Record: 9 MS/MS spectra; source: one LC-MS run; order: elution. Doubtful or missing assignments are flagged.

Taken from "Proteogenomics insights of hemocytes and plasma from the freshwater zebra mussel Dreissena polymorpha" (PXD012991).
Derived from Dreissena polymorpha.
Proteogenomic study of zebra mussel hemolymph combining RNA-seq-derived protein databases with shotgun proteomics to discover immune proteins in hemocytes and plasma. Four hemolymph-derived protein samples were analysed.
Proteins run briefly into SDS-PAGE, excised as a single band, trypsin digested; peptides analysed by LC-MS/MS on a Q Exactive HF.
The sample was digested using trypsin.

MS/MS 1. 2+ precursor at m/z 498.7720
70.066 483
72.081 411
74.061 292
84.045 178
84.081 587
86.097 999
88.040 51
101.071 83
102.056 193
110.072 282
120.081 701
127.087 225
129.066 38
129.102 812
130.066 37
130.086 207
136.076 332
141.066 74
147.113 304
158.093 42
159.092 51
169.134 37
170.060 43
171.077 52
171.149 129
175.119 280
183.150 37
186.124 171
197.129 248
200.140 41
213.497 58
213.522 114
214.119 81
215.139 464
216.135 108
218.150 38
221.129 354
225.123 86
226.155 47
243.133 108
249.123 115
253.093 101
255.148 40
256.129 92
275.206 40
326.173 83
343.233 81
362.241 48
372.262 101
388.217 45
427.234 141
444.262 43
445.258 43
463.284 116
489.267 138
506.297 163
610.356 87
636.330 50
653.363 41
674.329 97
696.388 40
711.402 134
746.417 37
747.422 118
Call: no confident match
Precursor neutral mass: 995.529 Da

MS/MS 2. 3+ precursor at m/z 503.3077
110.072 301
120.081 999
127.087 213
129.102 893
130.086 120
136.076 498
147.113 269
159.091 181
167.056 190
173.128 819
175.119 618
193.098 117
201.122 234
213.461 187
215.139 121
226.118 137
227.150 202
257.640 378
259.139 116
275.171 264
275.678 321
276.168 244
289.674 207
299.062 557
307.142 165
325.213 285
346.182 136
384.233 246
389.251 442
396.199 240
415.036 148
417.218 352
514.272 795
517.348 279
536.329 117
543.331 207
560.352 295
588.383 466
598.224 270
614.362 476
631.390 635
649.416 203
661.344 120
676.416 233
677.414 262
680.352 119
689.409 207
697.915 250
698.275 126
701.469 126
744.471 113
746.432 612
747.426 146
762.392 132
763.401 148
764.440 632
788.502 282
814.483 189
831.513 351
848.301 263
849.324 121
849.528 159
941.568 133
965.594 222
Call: INRPPVSIAK(carb)LTR
Confidence: 90%
Alternative assignments: none in contention
PTMs: carbamylation on K10 | Calculated monoisotopic mass: 1506.8994 Da | Precursor error: +1.2 ppm | Protein match: Large ribosomal subunit protein uL15/eL18 domain-containing protein (DPMN_035853, A0A9D4MBF6) | Position in protein: 56-68 | Species: Dreissena polymorpha | Precursor neutral mass: 1506.901 Da
Explained peaks: 175.12 [y1], 259.14 [y2-17], 276.17 [y2], 289.67 [b5^2], 384.23 [b3], 389.25 [y3], 543.33 [y4-17], 560.35 [y4], 614.36 [y5-17], 631.39 [y5], 649.42 [a6], 677.41 [b6], 689.41 [y12-17^2], 697.92 [y12^2], 744.47 [y6], 746.43 [b7-18], 764.44 [b7], 814.48 [y7-17], 831.51 [y7]

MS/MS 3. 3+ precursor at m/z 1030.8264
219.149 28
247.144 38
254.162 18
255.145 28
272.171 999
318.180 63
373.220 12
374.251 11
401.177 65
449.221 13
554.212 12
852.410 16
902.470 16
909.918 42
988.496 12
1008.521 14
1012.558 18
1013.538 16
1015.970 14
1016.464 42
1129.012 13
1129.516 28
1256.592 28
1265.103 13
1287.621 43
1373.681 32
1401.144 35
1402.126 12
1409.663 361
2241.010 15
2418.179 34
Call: FVAMLPEPDDRVSNNSLSVSSGDERDPR via the M+1 peak
Confidence: 60%
Alternative assignments: none in contention
Precursor neutral mass: 3089.457 Da (M+1 peak)
Explained peaks: 219.15 [a2], 247.14 [b2], 254.16 [y2-18], 255.15 [y2-17], 272.17 [y2], 318.18 [b3], 401.18 [int. DER], 449.22 [b4], 554.21 [int. PEPDD], 1401.14 [b26-17^2], 1409.66 [b26^2]

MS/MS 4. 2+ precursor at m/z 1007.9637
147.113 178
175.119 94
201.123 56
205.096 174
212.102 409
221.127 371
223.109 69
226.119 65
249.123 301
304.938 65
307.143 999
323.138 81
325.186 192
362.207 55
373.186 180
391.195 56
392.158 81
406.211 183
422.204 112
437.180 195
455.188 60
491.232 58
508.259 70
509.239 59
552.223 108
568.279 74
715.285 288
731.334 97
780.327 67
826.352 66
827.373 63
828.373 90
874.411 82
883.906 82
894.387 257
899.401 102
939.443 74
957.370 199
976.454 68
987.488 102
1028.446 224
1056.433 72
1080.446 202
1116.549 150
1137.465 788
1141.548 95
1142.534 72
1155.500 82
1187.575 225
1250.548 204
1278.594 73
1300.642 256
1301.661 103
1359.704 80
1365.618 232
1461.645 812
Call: TFLSNSSHLEAIYNMC(cam)K
Confidence: 90%
Alternative assignments: none in contention
PTMs: carbamidomethylation on C16 | Calculated monoisotopic mass: 2013.9288 Da | Precursor error: -7.9 ppm | Protein match: Importin N-terminal domain-containing protein (DPMN_100118, A0A9D4LGQ8) | Position in protein: 706-722 | Species: Dreissena polymorpha | Precursor neutral mass: 2013.913 Da
Explained peaks: 147.11 [y1], 201.12 [int. LS], 221.13 [a2], 249.12 [b2], 307.14 [y2], 362.21 [b3], 391.20 [int. IYN], 552.22 [y4], 715.29 [y5], 827.37 [y14^2], 828.37 [y6], 874.41 [b8], 883.91 [y15^2], 899.40 [y7], 987.49 [b9], 1028.45 [y8], 1116.55 [b10], 1141.55 [y9], 1187.58 [b11], 1278.59 [y10], 1300.64 [b12], 1365.62 [y11]

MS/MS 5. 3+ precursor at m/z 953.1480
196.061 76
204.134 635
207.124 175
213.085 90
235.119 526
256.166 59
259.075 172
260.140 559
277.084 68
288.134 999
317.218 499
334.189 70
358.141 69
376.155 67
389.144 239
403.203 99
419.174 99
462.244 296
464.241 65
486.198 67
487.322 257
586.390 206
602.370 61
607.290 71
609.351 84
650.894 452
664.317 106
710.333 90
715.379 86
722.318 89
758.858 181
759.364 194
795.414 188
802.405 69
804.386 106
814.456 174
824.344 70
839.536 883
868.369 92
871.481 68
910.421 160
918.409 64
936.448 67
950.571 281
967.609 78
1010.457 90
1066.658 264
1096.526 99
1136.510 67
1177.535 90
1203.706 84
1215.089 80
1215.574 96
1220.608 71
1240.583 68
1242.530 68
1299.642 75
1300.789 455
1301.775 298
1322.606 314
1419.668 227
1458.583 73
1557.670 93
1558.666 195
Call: TWMC(cam)TE(me)QKYDTVPHVQPGVVGILGK
Confidence: 45%
Alternative assignments: TWMC(cam)TEQK(me)YDTVPHVQPGVVGILGK (confidence 25%); TWMC(cam)TEQKYD(me)TVPHVQPGVVGILGK (confidence 15%)
The site of the modification is ambiguous.
Protein match: phosphoenolpyruvate carboxykinase (GTP) (DPMN_174514, A0A9D4E6I1) | Position in protein: 110-134 | Species: Dreissena polymorpha | Precursor neutral mass: 2856.422 Da
Explained peaks, assuming the first: 204.13 [y2], 207.12 [int. PH-28], 235.12 [int. PH], 256.17 [int. GVV], 260.14 [a2], 288.13 [b2], 317.22 [y3], 334.19 [int. VPH], 419.17 [b3], 462.24 [int. PHVQ], 487.32 [y5], 586.39 [y6], 602.37 [y12^2], 650.89 [y13^2], 839.54 [y9], 950.57 [y10-17], 967.61 [y10], 1066.66 [y11], 1136.51 [b19^2], 1177.54 [b20-17^2], 1203.71 [y12], 1242.53 [b9], 1300.79 [y13], 1458.58 [b11], 1557.67 [b12]

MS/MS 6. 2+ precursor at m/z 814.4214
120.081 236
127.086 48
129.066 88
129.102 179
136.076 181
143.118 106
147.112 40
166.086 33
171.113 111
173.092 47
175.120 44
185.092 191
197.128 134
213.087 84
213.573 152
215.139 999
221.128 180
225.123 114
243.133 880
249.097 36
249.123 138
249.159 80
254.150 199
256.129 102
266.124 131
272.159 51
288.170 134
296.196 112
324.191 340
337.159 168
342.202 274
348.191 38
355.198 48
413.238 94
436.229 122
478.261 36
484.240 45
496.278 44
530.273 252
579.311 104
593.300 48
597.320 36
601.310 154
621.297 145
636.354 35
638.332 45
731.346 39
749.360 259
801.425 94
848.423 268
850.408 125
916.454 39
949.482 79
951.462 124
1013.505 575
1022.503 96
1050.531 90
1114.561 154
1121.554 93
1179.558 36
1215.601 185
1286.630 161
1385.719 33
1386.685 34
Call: EIVATTPDTVAHQVF
Confidence: 99%
Alternative assignments: none in contention
PTMs: none | Calculated monoisotopic mass: 1626.8253 Da | Precursor error: +1.8 ppm | Precursor neutral mass: 1626.828 Da
Explained peaks: 120.08 [imm F], 143.12 [int. VA-28], 166.09 [y1], 171.11 [int. VA], 173.09 [int. AT], 185.09 [int. PD-28], 213.09 [int. PD], 215.14 [a2], 225.12 [b2-18], 243.13 [b2], 254.15 [int. VAT-18], 266.12 [int. HQ], 272.16 [int. VAT], 324.19 [b3-18], 337.16 [int. AHQ], 342.20 [b3], 413.24 [b4], 436.23 [int. VAHQ], 484.24 [int. PDTVA], 496.28 [b5-18], 530.27 [y4], 597.32 [b6-18], 601.31 [y5], 621.30 [int. PDTVAH], 801.43 [y7], 916.45 [y8], 1013.51 [y9], 1114.56 [y10], 1215.60 [y11], 1286.63 [y12], 1385.72 [y13]

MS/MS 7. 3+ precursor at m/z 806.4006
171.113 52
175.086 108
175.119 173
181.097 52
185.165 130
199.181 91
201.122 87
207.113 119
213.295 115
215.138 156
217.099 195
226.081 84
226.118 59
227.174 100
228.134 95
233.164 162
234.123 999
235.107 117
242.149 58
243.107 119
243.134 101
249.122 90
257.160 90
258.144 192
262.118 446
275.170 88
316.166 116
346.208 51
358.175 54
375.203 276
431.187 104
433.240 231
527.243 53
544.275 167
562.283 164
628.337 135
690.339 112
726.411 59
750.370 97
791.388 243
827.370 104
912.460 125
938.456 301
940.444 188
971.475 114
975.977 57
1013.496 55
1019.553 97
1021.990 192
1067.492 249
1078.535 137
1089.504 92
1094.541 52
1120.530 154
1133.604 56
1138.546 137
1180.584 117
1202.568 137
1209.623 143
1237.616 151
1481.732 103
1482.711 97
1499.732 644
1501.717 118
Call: not identified
Precursor neutral mass: 2416.180 Da

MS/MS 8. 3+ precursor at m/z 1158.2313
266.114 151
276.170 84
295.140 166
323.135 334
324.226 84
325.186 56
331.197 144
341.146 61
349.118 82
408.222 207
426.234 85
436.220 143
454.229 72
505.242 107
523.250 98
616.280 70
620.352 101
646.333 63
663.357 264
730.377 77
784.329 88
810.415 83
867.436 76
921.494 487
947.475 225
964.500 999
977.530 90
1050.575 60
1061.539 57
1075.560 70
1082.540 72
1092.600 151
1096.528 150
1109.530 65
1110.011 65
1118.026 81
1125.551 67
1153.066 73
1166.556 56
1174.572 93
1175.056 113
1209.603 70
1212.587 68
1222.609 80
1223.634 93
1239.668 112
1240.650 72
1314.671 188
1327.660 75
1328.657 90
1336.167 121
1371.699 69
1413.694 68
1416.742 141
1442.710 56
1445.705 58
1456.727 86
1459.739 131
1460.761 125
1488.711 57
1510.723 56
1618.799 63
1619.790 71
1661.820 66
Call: EGPGLSM(ox)NPLLLTLEDDSDGYFKPGFPYK(carb)GR
Confidence: 40%
Alternative assignments: none in contention
Precursor neutral mass: 3471.672 Da
Explained peaks: 266.11 [b3-18], 276.17 [int. FK], 323.14 [b4-18], 324.23 [int. PLL], 325.19 [int. NPL], 341.15 [b4], 349.12 [int. SM(ox)N], 426.23 [a5], 436.22 [b5-18], 454.23 [b5], 523.25 [b6-18], 616.28 [int. PGLSM(ox)N], 646.33 [y5-17], 663.36 [y5], 730.38 [y12^2], 784.33 [b8-18], 810.42 [y6], 867.44 [y7], 947.48 [y8-17], 964.50 [y8], 1075.56 [y9-17], 1092.60 [y9], 1109.53 [y19-17^2], 1118.03 [y19^2], 1125.55 [b11], 1174.57 [y20^2], 1222.61 [y21-17^2], 1239.67 [y10], 1327.66 [y23-17^2], 1336.17 [y23^2], 1442.71 [y12-17], 1445.71 [b27-17^2], 1459.74 [y12], 1661.82 [y14]

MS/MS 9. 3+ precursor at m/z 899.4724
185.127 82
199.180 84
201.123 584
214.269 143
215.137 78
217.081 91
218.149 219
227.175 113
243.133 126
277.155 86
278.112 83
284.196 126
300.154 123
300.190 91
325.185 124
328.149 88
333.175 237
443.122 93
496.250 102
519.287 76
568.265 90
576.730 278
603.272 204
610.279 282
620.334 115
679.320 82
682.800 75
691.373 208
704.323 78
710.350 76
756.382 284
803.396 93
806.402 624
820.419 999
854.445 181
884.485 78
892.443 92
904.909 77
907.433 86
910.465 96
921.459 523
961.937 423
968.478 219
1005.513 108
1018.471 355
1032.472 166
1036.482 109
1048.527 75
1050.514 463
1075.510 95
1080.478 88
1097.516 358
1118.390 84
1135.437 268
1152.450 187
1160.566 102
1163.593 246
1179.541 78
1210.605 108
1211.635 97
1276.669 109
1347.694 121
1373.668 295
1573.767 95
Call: TVVPGGGAVEAALSIYLENYATSLGSR via the M+1 peak
Confidence: 90%
Alternative assignments: none in contention
PTMs: none | Calculated monoisotopic mass: 2694.3865 Da | Protein match: T-complex protein 1 subunit alpha (DPMN_102628, A0A9D4LJC9) | Position in protein: 410-436 | Species: Dreissena polymorpha | Precursor neutral mass: 2695.395 Da (M+1 peak)
Explained peaks: 201.12 [b2], 300.15 [int. AVE], 300.19 [b3], 519.29 [y5], 620.33 [y6], 691.37 [y7], 854.45 [y8], 968.48 [y9], 1097.52 [y10], 1210.61 [y11], 1373.67 [y12], 1573.77 [y14]